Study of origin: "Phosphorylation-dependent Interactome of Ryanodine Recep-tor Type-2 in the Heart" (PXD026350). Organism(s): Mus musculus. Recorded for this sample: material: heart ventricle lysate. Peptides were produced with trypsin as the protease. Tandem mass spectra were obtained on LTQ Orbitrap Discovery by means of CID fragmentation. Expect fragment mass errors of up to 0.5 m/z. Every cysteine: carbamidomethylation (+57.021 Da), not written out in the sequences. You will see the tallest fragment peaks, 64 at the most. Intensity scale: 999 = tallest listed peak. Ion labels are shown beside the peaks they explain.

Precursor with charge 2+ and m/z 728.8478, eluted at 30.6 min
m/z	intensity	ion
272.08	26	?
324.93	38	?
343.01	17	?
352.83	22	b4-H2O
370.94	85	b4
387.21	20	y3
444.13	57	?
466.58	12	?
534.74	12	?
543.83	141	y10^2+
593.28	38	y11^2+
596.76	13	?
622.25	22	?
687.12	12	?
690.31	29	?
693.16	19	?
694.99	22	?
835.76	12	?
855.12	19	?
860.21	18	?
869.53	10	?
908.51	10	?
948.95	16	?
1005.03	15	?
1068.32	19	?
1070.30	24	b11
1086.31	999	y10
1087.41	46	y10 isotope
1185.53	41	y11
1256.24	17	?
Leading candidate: EAAVPEEEGGTPE[Methyl]K
ID confidence: outside chance
Precursor neutral mass: 1455.681 Da